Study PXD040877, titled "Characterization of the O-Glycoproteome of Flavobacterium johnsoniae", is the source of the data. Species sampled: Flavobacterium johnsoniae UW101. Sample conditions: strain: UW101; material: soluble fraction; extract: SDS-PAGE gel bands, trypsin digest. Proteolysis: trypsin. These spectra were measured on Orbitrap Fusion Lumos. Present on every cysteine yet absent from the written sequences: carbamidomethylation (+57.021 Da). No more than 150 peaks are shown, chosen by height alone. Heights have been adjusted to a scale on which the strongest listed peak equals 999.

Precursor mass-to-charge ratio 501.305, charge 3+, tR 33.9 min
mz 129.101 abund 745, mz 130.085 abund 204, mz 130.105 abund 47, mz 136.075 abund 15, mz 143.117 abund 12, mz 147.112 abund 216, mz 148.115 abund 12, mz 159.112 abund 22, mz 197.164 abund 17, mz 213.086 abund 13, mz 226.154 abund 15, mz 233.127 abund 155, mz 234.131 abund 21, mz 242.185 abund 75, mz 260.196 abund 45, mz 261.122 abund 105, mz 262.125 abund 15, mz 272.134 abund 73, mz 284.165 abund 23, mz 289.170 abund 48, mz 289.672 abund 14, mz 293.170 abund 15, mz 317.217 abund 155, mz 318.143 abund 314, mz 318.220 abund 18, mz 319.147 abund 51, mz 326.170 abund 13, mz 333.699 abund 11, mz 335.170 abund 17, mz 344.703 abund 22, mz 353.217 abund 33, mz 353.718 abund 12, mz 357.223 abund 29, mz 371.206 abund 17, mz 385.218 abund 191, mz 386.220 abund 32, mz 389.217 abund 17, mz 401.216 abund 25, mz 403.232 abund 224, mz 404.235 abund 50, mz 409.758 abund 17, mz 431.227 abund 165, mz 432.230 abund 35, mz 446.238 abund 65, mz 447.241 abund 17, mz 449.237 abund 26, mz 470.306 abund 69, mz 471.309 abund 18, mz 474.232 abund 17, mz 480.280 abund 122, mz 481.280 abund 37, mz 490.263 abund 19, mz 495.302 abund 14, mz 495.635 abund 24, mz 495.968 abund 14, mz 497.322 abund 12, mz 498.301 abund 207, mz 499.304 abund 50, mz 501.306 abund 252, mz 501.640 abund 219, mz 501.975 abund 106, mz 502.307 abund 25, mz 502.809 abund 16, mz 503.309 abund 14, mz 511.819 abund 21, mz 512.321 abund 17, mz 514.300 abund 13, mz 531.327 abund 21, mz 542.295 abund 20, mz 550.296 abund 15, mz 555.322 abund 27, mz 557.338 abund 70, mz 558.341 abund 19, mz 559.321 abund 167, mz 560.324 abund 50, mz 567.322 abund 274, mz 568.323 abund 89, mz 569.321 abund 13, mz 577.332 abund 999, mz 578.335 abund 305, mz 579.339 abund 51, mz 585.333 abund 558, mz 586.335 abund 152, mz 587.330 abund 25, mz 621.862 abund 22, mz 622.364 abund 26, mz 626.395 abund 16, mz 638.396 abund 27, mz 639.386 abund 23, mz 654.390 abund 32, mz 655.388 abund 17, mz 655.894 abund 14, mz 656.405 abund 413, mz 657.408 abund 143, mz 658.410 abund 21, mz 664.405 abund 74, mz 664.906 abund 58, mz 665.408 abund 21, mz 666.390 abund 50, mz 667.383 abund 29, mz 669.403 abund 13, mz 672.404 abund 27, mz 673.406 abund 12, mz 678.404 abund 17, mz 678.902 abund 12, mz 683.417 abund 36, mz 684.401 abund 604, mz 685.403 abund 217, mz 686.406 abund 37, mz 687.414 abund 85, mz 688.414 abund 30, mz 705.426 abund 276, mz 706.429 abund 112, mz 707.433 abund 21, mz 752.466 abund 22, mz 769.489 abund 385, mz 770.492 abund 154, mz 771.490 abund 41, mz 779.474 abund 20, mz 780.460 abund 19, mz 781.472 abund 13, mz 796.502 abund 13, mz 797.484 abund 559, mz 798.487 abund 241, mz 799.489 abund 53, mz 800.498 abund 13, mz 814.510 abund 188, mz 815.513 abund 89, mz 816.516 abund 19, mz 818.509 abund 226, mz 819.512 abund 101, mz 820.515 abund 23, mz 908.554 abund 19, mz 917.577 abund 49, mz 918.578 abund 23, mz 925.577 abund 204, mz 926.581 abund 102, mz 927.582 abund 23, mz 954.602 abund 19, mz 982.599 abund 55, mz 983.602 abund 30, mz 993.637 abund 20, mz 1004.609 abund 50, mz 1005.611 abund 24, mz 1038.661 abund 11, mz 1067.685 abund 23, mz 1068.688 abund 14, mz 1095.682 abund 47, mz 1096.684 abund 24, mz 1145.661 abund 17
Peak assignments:
147.11 y1
260.20 y2
317.22 y3
159.11 y3^2
480.28 y4
577.33 y5
289.17 y5^2
705.43 y6
353.22 y6^2
818.51 y7
409.76 y7^2
917.58 y8
1004.61 y9
272.13 b2
385.22 b3
498.30 b4
585.33 b5
293.17 b5^2
684.40 b6
797.48 b7
925.58 b8
511.82 b9^2
621.86 b11^2
678.40 b12^2
129.10 y1-H2O
130.09 y1-NH3
242.19 y2-H2O
344.70 y6-NH3^2
664.41 y12-H2O^2
567.32 b5-H2O
284.17 b5-H2O^2
666.39 b6-H2O
333.70 b6-H2O^2
779.47 b7-H2O
780.46 b7-NH3
908.55 b8-NH3
669.40 b12-H2O^2
357.22 a3
470.31 a4
557.34 a5
656.41 a6
769.49 a7
495.30 precursor-H2O^3
495.64 precursor-NH3^3
501.31 precursor^3
226.15 internal-KP
233.13 internal-PY-CO
261.12 internal-PY
318.14 internal-PYG
389.22 internal-KPY
431.23 internal-PYGI
446.24 internal-KPYG
136.08 imm. Y
130.11 y1-H2O M+1
148.12 y1 M+1
234.13 internal-PY-CO M+1
262.13 internal-PY M+1
289.67 y5^2 M+1
318.22 y3 M+1
319.15 internal-PYG M+1
353.72 y6^2 M+1
386.22 b3 M+1
432.23 internal-PYGI M+1
447.24 internal-KPYG M+1
471.31 a4 M+1
481.28 y4 M+1
495.97 precursor-NH3^3 M+1
499.30 b4 M+1
501.64 precursor^3 M+1
501.98 precursor^3 M+2
502.31 precursor^3 M+3
512.32 b9^2 M+1
558.34 a5 M+1
568.32 b5-H2O M+1
569.32 b5-H2O M+2
578.34 y5 M+1
579.34 y5 M+2
586.34 b5 M+1
622.36 b11^2 M+1
657.41 a6 M+1
658.41 a6 M+2
664.91 y12-H2O^2 M+1
665.41 y12-H2O^2 M+2
678.90 b12^2 M+1
685.40 b6 M+1
686.41 b6 M+2
706.43 y6 M+1
707.43 y6 M+2
770.49 a7 M+1
771.49 a7 M+2
798.49 b7 M+1
799.49 b7 M+2
800.50 b7 M+3
819.51 y7 M+1
820.52 y7 M+2
918.58 y8 M+1
926.58 b8 M+1
927.58 b8 M+2
1005.61 y9 M+1
Top hit: RDLLSVLKPYGIK
Reliability: 0.99
Other possibilities: none in contention
Mods: none; Molecular formula: C70H120N18O18; Theoretical neutral mass: 1500.9028 Da; Intensity explained: 86%; Bonds covered: 11 of 12; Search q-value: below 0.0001; Source protein: D-alanine--D-alanine ligase (ddl, A5FGN3); Protein's organism: Flavobacterium johnsoniae; Neutral mass: 1500.893 Da; Order taken from the database: R1-D2